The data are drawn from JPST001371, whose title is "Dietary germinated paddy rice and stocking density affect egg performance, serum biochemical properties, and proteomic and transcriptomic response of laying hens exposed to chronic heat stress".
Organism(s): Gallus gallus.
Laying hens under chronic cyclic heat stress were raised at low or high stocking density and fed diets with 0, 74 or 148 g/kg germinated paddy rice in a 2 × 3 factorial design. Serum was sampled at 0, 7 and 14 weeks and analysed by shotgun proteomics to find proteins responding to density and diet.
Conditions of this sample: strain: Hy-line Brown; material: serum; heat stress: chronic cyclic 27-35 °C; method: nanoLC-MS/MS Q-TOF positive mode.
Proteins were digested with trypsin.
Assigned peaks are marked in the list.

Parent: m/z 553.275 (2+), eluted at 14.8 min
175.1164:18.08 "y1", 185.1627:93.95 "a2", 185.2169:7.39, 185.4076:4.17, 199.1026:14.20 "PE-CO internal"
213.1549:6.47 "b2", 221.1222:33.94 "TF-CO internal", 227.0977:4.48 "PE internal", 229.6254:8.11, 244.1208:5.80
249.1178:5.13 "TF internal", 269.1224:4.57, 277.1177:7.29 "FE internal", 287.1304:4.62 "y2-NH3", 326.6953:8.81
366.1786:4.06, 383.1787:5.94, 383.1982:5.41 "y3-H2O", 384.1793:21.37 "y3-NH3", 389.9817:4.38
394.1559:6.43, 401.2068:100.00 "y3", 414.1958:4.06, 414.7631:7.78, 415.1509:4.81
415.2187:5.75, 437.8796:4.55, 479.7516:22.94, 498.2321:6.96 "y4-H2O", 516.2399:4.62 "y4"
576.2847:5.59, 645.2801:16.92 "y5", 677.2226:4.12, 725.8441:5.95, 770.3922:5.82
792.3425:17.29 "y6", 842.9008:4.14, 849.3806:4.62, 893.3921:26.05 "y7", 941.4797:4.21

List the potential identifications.
#1 LVTFEDPER (99%)